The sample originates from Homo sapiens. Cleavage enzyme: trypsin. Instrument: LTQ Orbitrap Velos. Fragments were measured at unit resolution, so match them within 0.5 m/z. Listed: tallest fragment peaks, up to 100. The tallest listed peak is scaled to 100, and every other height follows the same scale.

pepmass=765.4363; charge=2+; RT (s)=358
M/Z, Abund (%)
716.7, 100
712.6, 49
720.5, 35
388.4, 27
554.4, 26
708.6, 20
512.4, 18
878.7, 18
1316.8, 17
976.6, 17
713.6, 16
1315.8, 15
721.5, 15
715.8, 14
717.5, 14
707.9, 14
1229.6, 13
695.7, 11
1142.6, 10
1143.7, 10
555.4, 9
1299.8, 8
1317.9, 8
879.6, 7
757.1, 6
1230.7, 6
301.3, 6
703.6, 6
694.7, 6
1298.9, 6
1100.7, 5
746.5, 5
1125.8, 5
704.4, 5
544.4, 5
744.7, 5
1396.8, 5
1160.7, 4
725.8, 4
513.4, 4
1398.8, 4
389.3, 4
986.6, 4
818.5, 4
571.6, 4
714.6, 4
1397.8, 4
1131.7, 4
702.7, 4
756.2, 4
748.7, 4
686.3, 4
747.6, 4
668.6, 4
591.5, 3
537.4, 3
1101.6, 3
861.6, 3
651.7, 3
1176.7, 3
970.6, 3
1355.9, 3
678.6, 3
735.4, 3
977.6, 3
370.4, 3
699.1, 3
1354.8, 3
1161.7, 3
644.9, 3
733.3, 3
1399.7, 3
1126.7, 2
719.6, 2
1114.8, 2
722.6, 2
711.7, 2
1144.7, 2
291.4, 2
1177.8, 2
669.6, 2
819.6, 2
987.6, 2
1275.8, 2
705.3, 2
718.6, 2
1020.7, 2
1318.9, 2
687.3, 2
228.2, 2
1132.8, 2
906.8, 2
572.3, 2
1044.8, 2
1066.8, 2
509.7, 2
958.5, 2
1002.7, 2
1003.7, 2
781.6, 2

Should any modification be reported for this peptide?
Yep: an iTRAQ 4-plex tag on the N-terminus, phosphorylation on S5 and an iTRAQ 4-plex tag on K10.

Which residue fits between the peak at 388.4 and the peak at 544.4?
Taking the difference yields 156.0, in agreement with arginine (R), residue mass 156.1.

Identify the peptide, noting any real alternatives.
[iTRAQ4plex]-RPRPS[Phospho]PARPK[iTRAQ4plex] (99%)

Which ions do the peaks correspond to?
291.4 -> y1; 388.4 -> y2; 544.4 -> y3; 712.6 -> y5; 976.6 -> y7; 1229.6 -> y9; 301.3 -> b1; 554.4 -> b3; 818.5 -> b5; 986.6 -> b7; 1142.6 -> b8; 781.6 -> y6-H3PO4; 861.6 -> y6-H2O; 878.7 -> y7-H3PO4; 1131.7 -> y9-H3PO4; 537.4 -> b3-NH3; 720.5 -> b5-H3PO4; 1044.8 -> b8-H3PO4; 1125.8 -> b8-NH3; 716.7 -> p-H3PO4^2+; 389.3 -> y2 isotope; 555.4 -> b3 isotope; 713.6 -> y5 isotope; 721.5 -> b5-H3PO4 isotope; 819.6 -> b5 isotope; 977.6 -> y7 isotope; 987.6 -> b7 isotope; 1126.7 -> b8-NH3 isotope; 1132.8 -> y9-H3PO4 isotope; 1230.7 -> y9 isotope